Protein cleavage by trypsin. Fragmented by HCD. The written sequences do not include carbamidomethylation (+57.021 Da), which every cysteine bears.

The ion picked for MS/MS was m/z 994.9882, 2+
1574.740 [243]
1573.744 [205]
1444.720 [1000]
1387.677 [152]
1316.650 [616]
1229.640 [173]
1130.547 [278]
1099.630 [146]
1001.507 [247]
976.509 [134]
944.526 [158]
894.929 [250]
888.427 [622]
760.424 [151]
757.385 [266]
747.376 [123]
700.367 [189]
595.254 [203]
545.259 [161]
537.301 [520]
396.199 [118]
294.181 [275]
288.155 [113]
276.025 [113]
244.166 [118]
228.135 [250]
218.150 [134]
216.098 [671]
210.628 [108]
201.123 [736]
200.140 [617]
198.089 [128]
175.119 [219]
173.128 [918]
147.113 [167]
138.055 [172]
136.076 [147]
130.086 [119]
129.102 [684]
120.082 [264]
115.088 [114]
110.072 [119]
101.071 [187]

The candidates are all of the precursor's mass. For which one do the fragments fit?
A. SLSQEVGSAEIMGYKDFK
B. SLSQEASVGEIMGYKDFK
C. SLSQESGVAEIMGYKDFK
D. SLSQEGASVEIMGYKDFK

The answer is D. Matched fragment ions of the b and y series: 14 for A, 14 for B, 14 for C and 17 for D.

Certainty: near certain
Annotated peaks:
ion	m/z
Q immonium	101.071
F immonium	120.082
y1-H2O	129.102
y1-NH3	130.086
Y immonium	136.076
y1	147.113
a2	173.128
internal SQ-H2O	198.089
b2	201.123
internal SQ	216.098
b3	288.155
y2	294.181
y4	537.301
b5	545.259
y5	700.367
y6	757.385
y7	888.427
y16^2	894.929
y8	1001.507
y9	1130.547
y10	1229.640
y11	1316.650
y12	1387.677
y13	1444.720
y14	1573.744
y14 M+1	1574.740